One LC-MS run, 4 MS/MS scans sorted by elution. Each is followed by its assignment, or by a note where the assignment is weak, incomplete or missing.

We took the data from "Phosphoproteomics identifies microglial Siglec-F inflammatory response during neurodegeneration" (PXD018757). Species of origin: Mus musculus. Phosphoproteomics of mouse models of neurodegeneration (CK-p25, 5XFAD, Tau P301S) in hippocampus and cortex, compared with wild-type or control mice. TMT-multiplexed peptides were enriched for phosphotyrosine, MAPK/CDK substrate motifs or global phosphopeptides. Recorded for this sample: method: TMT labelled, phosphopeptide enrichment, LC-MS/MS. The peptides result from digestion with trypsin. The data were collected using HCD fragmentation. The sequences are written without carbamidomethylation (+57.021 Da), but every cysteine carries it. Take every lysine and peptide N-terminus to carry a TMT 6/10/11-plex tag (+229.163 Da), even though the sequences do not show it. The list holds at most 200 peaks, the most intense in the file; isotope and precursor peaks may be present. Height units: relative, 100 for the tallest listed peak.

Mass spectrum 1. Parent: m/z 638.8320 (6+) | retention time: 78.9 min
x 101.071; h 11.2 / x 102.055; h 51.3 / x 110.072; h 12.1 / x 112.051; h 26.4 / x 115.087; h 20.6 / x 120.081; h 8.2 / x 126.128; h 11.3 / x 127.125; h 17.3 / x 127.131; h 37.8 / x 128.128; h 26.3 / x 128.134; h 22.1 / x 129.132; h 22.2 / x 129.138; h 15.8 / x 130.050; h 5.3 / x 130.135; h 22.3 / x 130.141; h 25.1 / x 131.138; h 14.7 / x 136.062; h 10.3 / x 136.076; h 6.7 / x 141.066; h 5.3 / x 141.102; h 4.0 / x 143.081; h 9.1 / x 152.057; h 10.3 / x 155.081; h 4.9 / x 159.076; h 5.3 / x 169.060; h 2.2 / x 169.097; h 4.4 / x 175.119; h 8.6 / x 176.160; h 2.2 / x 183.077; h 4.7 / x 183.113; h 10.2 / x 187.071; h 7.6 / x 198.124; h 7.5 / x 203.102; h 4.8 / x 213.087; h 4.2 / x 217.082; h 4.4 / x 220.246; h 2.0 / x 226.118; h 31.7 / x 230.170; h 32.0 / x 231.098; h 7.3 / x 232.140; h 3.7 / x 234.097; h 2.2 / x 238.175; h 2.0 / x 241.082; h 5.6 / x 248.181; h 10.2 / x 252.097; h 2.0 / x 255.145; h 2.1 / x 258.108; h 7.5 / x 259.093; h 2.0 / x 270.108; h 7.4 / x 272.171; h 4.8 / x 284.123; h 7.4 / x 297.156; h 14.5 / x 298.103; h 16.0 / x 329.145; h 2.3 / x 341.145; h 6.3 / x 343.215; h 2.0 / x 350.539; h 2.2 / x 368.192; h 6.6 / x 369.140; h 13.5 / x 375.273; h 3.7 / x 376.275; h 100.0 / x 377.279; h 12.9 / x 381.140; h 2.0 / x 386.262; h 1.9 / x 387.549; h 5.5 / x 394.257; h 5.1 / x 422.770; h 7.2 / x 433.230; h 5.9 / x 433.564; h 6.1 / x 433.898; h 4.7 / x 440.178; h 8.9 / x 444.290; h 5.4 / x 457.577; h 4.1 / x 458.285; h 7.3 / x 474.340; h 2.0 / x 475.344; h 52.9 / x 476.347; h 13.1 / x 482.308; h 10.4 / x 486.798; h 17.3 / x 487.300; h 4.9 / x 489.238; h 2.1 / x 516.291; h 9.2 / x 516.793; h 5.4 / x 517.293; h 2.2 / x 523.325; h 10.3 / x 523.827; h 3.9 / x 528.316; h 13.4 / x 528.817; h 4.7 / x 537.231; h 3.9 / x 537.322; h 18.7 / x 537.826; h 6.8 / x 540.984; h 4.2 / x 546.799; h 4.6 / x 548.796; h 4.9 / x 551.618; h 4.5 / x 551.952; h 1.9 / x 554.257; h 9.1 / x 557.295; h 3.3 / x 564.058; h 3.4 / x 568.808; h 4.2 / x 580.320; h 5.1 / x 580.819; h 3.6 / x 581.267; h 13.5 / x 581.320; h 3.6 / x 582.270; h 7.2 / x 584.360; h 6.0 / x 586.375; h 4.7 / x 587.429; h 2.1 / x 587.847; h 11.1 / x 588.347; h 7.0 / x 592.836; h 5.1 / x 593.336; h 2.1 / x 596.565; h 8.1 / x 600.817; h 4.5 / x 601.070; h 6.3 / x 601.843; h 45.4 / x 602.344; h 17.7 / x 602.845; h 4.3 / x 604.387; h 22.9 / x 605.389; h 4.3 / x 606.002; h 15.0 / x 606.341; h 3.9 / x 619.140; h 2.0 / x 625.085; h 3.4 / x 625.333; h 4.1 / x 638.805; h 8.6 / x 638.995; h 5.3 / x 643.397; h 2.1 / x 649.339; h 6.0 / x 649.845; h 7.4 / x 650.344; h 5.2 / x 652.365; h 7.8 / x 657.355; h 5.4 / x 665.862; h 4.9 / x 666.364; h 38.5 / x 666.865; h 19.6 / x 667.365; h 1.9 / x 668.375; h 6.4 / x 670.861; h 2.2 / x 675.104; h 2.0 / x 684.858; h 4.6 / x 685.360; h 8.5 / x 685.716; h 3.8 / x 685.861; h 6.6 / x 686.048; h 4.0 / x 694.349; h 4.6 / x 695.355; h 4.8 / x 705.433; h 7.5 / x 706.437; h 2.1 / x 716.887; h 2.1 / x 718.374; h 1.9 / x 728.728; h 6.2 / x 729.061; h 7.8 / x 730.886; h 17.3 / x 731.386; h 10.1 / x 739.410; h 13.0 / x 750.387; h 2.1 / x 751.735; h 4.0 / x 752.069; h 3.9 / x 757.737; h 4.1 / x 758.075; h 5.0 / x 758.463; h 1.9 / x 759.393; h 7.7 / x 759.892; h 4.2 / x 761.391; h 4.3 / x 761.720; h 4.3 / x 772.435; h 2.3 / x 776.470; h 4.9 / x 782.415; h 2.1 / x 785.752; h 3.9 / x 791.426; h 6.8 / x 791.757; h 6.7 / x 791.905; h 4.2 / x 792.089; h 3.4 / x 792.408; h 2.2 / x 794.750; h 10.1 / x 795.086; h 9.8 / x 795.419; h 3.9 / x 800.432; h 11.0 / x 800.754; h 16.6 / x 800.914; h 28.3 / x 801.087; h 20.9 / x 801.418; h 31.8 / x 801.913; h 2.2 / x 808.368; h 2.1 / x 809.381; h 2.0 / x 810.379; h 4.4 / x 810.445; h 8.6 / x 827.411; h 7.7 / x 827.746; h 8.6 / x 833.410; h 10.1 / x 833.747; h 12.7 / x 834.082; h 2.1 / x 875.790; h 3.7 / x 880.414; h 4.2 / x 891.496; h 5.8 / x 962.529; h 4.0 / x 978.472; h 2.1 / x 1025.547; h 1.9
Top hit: KAEGAGTEEEGT(+79.97)PKESEPQAAADATEVK selected as M+1
Confidence: high, 85%
Close rivals: KAEGAGTEEEGT(+79.97)PKESEPQ(+0.98)AAADATEVK (very low, 5%); KAEGAGTEEEGTPKES(+79.97)EPQAAADATEVK selected as M+1 (very low, 5%)
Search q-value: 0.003
Precursor neutral mass: 3826.948 Da (M+1 peak)
Peak labels under the best match:
  101.071 Imm-Q
  102.055 Imm-E
  126.128 reporter
  127.125 reporter
  127.131 reporter
  128.128 reporter
  128.134 reporter
  129.132 reporter
  129.138 reporter
  130.135 reporter
  130.141 reporter
  131.138 reporter
  230.170 cleaved tag
  238.175 y2++
  258.108 internal AEG
  297.156 internal PQA
  329.145 internal AEGA
  368.192 internal PQAA
  376.275 y1+
  377.279 y1+ isotope
  394.257 b3++
  422.770 b4++
  458.285 b5++
  475.344 y2+
  476.347 y2+ isotope
  486.798 b6++
  487.300 b6++ isotope
  528.316 b7-H2O++
  528.817 b7-H2O++ isotope
  537.322 b7++
  537.826 b7++ isotope
  554.257 internal PQAAAD
  584.360 internal PKE
  586.375 y3-H2O+
  587.429 b1+
  592.836 b8-H2O++
  593.336 b8-H2O++ isotope
  601.843 b8++
  602.344 b8++ isotope
  602.845 b8++ 2nd isotope
  604.387 y3+
  605.389 y3+ isotope
  657.355 b9-H2O++
  666.364 b9++
  666.865 b9++ isotope
  667.365 b9++ 2nd isotope
  705.433 y4+
  706.437 y4+ isotope
  718.374 b14+++
  730.886 b10++
  731.386 b10++ isotope
  750.387 b11-H2O++
  758.463 y5-H2O+
  759.393 b11++
  759.892 b11++ isotope
  761.391 b15+++
  761.720 b15+++ isotope
  776.470 y5+
  800.432 internal PKESE
  800.914 b12-H3PO4++
  801.418 b12-H3PO4++ isotope
  801.913 b12-H3PO4++ 2nd isotope
  833.410 b17+++
  833.747 b17+++ isotope
  834.082 b17+++ 2nd isotope
  891.496 y6+
  962.529 y7+

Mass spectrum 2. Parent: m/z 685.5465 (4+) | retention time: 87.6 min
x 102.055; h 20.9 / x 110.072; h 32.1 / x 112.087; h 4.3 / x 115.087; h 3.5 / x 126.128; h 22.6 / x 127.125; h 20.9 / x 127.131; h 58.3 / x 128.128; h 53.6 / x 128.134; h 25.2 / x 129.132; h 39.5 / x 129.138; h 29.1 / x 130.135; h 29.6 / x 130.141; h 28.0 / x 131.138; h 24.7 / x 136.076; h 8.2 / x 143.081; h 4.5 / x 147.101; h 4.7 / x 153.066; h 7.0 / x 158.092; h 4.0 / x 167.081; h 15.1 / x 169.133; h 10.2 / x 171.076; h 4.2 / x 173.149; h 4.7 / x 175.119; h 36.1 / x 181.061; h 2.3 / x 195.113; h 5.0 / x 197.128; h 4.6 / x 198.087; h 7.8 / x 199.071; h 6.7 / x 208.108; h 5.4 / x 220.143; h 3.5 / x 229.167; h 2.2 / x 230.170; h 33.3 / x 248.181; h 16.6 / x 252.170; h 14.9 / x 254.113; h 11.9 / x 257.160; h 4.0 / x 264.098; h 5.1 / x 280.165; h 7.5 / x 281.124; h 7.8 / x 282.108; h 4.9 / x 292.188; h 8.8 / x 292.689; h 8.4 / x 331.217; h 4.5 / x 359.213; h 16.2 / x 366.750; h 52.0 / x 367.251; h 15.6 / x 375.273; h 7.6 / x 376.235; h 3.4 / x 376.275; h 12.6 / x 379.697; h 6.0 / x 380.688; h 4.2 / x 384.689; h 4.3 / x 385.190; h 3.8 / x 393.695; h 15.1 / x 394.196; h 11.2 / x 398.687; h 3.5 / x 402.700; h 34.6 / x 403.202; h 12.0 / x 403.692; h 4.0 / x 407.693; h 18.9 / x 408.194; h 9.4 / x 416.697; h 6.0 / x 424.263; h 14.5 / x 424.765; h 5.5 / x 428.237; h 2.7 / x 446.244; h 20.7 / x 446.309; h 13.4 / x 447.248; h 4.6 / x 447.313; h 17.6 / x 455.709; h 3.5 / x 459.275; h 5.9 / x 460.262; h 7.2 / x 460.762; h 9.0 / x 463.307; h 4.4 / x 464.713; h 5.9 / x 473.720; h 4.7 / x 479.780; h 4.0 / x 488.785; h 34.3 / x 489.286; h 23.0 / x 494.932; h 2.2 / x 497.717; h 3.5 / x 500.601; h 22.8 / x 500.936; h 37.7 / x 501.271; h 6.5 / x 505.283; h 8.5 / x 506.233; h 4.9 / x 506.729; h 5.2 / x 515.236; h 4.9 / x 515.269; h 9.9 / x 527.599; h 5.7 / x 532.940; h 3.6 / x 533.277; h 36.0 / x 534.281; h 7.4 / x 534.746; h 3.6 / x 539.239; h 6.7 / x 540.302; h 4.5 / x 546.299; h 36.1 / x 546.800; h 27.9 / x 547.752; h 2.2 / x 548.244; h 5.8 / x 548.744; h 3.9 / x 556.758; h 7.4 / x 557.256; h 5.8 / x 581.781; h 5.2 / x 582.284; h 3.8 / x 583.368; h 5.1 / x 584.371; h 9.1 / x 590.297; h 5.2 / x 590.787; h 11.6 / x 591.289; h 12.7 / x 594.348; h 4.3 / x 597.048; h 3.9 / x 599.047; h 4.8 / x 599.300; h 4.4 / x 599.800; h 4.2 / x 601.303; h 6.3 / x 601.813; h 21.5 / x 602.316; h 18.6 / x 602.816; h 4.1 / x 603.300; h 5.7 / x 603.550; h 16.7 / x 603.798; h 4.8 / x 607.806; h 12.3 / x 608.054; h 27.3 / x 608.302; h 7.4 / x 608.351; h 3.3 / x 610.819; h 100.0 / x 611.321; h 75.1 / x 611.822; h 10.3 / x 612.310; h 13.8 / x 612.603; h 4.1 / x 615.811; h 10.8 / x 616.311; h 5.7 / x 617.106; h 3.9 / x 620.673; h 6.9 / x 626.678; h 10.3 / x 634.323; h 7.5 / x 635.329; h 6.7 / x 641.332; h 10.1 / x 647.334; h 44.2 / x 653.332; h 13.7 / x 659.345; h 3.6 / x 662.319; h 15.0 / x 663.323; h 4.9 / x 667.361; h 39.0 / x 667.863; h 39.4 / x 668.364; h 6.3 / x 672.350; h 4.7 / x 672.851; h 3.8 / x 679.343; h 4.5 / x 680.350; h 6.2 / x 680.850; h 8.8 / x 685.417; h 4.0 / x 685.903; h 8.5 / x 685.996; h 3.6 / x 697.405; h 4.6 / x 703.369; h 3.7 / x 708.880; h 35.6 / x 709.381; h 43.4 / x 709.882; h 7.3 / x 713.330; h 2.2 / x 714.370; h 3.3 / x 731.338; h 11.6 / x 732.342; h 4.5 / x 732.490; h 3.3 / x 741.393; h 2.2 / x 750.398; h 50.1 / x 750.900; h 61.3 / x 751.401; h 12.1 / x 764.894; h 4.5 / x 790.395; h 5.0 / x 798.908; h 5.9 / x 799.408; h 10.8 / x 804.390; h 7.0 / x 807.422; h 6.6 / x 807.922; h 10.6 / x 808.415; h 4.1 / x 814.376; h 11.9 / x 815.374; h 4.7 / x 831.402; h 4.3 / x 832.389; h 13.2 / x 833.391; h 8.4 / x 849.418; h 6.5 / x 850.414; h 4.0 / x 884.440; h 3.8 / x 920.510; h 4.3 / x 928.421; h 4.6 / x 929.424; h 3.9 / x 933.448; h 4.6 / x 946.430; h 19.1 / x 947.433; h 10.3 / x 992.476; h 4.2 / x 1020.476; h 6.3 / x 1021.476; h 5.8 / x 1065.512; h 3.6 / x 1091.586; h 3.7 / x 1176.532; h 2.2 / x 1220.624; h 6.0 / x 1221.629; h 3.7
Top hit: ESSES(+79.97)TNT(+79.97)T(+79.97)IEDEDTKVR
Confidence: moderate, 75%
Close rivals: ESSEST(+79.97)NT(+79.97)T(+79.97)IEDEDTKVR (very low, 20%)
The peaks do not settle the modification site.
Precursor neutral mass: 2738.157 Da
Peak labels under the best match:
  102.055 Imm-E
  112.087 Imm-R-NH3
  126.128 reporter
  127.125 reporter
  127.131 reporter
  128.128 reporter
  128.134 reporter
  129.132 reporter
  129.138 reporter
  130.135 reporter
  130.141 reporter
  131.138 reporter
  158.092 y1-NH3+
  175.119 y1+
  230.170 cleaved tag
  257.160 y2-NH3+
  331.217 a1+
  359.213 b1+
  366.750 y4++
  367.251 y4++ isotope
  424.263 y5++
  424.765 y5++ isotope
  428.237 b2-H2O+
  446.244 b2+
  447.248 b2+ isotope
  479.780 y6-H2O++
  488.785 y6++
  489.286 y6++ isotope
  505.283 a3+
  515.269 b3-H2O+
  533.277 b3+
  534.281 b3+ isotope
  546.299 y7++
  546.800 y7++ isotope
  601.813 y8-H2O++
  602.316 y8-H2O++ isotope
  602.816 y8-H2O++ 2nd isotope
  610.819 y8++
  611.321 y8++ isotope
  611.822 y8++ 2nd isotope
  634.323 a4+
  662.319 b4+
  663.323 b4+ isotope
  667.361 y9++
  667.863 y9++ isotope
  668.364 y9++ 2nd isotope
  708.880 y10-H3PO4++
  709.381 y10-H3PO4++ isotope
  709.882 y10-H3PO4++ 2nd isotope
  731.338 b5-H3PO4+
  732.342 b5-H3PO4+ isotope
  732.490 y4+
  832.389 b6-H3PO4+
  833.391 b6-H3PO4+ isotope
  946.430 b7-H3PO4+
  947.433 b7-H3PO4+ isotope
  1091.586 y7+
  1220.624 y8+
  1221.629 y8+ isotope

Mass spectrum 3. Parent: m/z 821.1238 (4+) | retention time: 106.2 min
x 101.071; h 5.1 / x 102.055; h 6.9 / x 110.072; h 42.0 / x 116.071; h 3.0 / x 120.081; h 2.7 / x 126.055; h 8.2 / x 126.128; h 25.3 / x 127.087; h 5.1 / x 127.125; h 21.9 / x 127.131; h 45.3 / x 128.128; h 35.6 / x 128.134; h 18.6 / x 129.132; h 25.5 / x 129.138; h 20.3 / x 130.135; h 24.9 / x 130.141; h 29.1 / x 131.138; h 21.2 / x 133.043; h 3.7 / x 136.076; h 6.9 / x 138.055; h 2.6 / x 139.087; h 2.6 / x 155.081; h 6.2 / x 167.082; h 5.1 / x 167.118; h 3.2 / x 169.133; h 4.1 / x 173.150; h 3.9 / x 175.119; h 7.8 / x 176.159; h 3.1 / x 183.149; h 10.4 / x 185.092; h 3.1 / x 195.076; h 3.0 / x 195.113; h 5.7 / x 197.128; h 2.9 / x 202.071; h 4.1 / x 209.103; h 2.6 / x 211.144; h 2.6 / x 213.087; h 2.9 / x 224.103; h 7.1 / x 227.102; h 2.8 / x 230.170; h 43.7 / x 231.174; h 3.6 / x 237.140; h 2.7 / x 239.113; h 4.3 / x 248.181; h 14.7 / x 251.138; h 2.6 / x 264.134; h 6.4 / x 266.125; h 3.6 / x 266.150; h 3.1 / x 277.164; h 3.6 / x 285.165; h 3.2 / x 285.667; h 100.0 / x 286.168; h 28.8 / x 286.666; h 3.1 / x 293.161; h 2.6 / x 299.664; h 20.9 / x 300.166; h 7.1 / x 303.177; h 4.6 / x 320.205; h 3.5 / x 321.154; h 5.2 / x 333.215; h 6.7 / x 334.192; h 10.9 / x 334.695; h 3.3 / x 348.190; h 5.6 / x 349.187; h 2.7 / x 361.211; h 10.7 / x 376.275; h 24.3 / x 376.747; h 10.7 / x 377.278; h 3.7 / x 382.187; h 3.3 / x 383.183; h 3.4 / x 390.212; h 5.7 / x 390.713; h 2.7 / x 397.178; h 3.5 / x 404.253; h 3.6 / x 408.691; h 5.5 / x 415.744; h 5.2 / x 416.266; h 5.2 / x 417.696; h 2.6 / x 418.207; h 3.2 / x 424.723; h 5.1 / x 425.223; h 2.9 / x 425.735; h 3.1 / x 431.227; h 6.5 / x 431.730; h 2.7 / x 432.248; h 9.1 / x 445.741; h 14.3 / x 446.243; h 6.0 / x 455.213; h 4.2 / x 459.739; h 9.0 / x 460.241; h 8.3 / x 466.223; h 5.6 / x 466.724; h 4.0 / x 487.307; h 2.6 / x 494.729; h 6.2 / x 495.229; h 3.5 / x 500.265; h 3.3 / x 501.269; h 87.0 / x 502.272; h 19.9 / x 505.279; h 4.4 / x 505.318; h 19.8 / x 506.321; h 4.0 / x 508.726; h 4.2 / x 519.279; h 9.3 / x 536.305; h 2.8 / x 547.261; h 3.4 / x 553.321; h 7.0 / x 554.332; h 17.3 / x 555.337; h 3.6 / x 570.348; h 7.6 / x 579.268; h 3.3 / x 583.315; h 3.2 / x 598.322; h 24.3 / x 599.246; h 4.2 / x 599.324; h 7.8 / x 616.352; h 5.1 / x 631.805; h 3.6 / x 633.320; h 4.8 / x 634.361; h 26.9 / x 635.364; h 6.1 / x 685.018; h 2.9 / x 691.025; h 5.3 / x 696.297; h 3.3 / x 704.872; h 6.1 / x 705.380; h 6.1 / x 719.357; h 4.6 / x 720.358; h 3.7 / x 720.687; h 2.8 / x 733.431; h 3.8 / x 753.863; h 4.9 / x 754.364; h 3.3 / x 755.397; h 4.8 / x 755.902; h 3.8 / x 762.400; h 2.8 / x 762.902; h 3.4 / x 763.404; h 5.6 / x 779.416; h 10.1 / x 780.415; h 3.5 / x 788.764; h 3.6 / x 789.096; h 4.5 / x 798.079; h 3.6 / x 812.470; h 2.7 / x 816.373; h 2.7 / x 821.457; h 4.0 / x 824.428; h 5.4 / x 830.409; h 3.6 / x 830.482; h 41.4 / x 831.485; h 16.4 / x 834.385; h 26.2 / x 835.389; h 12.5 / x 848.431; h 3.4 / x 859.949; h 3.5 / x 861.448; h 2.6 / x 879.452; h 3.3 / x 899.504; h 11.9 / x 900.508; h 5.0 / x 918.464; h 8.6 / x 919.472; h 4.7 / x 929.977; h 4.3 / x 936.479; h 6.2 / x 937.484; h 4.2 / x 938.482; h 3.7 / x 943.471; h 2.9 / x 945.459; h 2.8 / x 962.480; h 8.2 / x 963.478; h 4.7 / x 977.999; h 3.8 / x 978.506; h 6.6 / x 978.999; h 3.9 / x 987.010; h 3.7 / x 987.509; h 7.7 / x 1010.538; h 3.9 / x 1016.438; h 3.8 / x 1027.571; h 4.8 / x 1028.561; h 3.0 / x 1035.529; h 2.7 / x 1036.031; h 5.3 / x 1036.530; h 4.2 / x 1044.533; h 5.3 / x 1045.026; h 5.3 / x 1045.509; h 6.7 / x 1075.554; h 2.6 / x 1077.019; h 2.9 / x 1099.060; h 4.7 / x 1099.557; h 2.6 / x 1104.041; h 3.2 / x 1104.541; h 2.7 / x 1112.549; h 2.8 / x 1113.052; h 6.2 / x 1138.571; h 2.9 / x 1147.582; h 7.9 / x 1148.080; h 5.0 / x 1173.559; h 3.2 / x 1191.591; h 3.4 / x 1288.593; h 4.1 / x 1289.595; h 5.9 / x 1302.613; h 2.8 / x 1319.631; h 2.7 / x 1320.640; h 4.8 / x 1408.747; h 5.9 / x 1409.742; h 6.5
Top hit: MAS(+79.97)PPPS(+79.97)GPPSAAHTPFHQS(+79.97)PVEEK
Confidence: low, 60%
Close rivals: MAS(+79.97)PPPSGPPS(+79.97)AAHTPFHQS(+79.97)PVEEK (very low, 25%); MAS(+79.97)PPPSGPPSAAHT(+79.97)PFHQS(+79.97)PVEEK (very low, 10%)
The peaks do not settle the modification site.
Precursor neutral mass: 3280.466 Da
Peak labels under the best match:
  101.071 Imm-Q
  102.055 Imm-E
  110.072 Imm-H
  120.081 Imm-F
  126.128 reporter
  127.125 reporter
  127.131 reporter
  128.128 reporter
  128.134 reporter
  129.132 reporter
  129.138 reporter
  130.135 reporter
  130.141 reporter
  131.138 reporter
  230.170 cleaved tag
  231.174 cleaved tag isotope
  333.215 a1+
  361.211 b1+
  376.275 y1+
  377.278 y1+ isotope
  382.187 internal PFH
  404.253 a2+
  415.744 y5++
  432.248 b2+
  455.213 internal PVEE
  487.307 y2-H2O+
  501.269 b3-H3PO4+
  502.272 b3-H3PO4+ isotope
  505.318 y2+
  506.321 y2+ isotope
  598.322 b4-H3PO4+
  599.246 b3+
  599.324 b4-H3PO4+ isotope
  616.352 y3-H2O+
  631.805 y8++
  634.361 y3+
  635.364 y3+ isotope
  696.297 b4+
  704.872 y10-H3PO4++
  705.380 y10-H3PO4++ isotope
  733.431 y4+
  753.863 y10++
  754.364 y10++ isotope
  755.397 y11-H3PO4++
  755.902 y11-H3PO4++ isotope
  812.470 y5-H2O+
  830.482 y5+
  831.485 y5+ isotope
  899.504 y6-H3PO4+
  900.508 y6-H3PO4+ isotope
  987.010 y16-H3PO4++
  987.509 y16-H3PO4++ isotope
  1016.438 b8-H3PO4+
  1027.571 y7-H3PO4+
  1035.529 y17-H3PO4++
  1036.031 y17-H3PO4++ isotope
  1036.530 y17-H3PO4++ 2nd isotope
  1408.747 y10-H3PO4+
  1409.742 y10-H3PO4+ isotope

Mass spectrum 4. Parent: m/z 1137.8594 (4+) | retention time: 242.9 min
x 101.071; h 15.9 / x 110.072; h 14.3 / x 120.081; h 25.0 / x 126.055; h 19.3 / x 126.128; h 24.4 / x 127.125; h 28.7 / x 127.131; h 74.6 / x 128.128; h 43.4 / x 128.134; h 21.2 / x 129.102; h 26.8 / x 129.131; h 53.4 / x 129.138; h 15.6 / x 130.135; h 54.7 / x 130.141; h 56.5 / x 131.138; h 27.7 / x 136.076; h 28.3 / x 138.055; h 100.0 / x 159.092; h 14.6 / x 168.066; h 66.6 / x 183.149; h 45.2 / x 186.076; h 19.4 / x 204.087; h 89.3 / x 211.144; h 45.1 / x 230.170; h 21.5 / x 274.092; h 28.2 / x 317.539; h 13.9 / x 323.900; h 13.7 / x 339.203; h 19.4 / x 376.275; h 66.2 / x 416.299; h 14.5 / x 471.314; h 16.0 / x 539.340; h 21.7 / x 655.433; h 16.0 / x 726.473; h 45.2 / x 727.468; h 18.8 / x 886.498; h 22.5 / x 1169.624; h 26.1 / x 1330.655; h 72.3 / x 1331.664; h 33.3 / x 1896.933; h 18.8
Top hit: LQIAACSNQDPLQGTTGLIPLLGIDVWEHAYYLQYK selected as M+1
Confidence: very low, 30%
Close rivals: LQIAACSNQDPLQGTTGLIPLLGIDVWEHAYYLQ(+0.98)YK (very low, 25%)
Deamidation and a 13C precursor both add about 1 Da.
Precursor neutral mass: 4547.408 Da (M+1 peak)
Peak labels under the best match:
  101.071 Imm-Q
  110.072 Imm-H
  126.128 reporter
  127.125 reporter
  127.131 reporter
  128.128 reporter
  128.134 reporter
  129.131 reporter
  129.138 reporter
  130.135 reporter
  130.141 reporter
  131.138 reporter
  136.076 Imm-Y
  159.092 Imm-W
  230.170 cleaved tag
  339.203 internal PLQ
  376.275 y1+
  471.314 b2+
  539.340 y2+
  655.433 b4+
  726.473 b5+
  886.498 b6+
  1330.655 b10+
  1331.664 b10+ isotope